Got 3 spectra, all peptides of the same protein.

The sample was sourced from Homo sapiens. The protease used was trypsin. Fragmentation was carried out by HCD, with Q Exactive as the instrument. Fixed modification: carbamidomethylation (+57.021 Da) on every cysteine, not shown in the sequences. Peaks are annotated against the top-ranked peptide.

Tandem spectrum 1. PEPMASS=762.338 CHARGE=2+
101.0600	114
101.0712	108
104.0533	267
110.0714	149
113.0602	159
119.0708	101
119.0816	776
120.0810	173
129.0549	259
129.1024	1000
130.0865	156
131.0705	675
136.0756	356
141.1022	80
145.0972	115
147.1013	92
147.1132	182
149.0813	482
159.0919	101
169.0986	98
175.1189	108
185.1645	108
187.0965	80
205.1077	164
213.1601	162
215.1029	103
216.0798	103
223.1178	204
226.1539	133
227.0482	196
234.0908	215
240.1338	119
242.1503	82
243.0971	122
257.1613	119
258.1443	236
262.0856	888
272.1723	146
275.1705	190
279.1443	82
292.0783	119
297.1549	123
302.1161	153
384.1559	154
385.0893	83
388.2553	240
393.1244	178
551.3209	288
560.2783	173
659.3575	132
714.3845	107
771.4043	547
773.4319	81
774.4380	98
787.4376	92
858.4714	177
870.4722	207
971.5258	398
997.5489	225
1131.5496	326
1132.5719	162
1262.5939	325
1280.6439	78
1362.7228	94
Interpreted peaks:
- 147.1132: y1
- 275.1705: y2
- 388.2553: y3
- 551.3209: y4
- 714.3845: y5
- 771.4043: y6
- 870.4722: y7
- 971.5258: y8
- 1131.5496: y9
- 1262.5939: y10
- 262.0856: b2
- 393.1244: b3
- 129.1024: y1-H2O
- 130.0865: y1-NH3
- 257.1613: y2-H2O
- 258.1443: y2-NH3
- 234.0908: a2
- 384.1559: int(GYY)
- 101.0712: Imm-Q
- 104.0533: Imm-M
- 136.0756: Imm-Y
What it could be:
1. TCMCTVGYYLQK - 99%

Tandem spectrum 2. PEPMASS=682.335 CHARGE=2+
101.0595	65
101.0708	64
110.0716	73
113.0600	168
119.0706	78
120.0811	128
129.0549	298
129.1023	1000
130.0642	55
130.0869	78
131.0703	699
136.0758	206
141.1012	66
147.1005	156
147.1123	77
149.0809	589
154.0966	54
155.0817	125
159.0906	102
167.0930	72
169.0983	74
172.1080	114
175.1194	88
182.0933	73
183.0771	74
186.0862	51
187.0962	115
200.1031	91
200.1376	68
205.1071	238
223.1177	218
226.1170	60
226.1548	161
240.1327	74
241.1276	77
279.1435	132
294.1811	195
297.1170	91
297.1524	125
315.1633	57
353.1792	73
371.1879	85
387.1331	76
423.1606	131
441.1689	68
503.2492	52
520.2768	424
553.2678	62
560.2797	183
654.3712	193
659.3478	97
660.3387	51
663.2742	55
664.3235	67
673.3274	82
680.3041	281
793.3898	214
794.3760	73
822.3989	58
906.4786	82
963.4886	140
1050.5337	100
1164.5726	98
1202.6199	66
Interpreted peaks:
- 147.1123: y1
- 294.1811: y2
- 520.2768: y4
- 680.3041: y5
- 793.3898: y6
- 906.4786: y7
- 963.4886: y8
- 1050.5337: y9
- 1164.5726: y10
- 200.1031: b2
- 129.1023: y1-H2O
- 130.0869: y1-NH3
- 503.2492: y4-NH3
- 663.2742: y5-NH3
- 182.0933: b2-H2O
- 183.0771: b2-NH3
- 297.1170: b3-NH3
- 441.1689: b5-NH3
- 553.2678: b6-H2O
- 101.0708: a1
- 172.1080: a2
- 673.3274: precursor-H2O++
- 387.1331: int(CPE)
- 120.0811: Imm-F
What it could be:
1. QANSGLICPEFK - 99%

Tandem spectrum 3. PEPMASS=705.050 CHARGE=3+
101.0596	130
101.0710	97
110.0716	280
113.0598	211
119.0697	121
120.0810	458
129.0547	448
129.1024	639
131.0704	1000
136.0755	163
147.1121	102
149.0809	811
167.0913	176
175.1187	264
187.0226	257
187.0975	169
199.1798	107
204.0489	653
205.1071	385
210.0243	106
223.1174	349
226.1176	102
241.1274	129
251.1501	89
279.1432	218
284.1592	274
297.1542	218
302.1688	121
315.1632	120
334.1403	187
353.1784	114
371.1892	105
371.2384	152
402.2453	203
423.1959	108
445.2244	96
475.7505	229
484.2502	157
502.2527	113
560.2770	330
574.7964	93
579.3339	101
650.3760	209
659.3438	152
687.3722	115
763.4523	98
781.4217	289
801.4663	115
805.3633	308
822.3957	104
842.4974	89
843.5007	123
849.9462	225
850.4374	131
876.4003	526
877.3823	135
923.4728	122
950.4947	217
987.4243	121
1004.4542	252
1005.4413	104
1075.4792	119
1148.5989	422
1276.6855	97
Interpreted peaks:
- 175.1187: y1
- 371.2384: y3
- 579.3339: y5
- 650.3760: y6
- 763.4523: y7
- 923.4728: y8
- 1148.5989: y10
- 574.7964: y10++
- 1276.6855: y11
- 781.4217: y14++
- 849.9462: y15++
- 302.1688: b3
- 284.1592: b3-H2O
- 423.1959: int(HGID)
- 101.0710: Imm-Q
- 110.0716: Imm-H
What it could be:
1. TSIIHGIDKPQCLAAHPVR - 99%

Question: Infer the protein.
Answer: Low-density lipoprotein receptor-related protein 1B (LRP1B, Q9NZR2).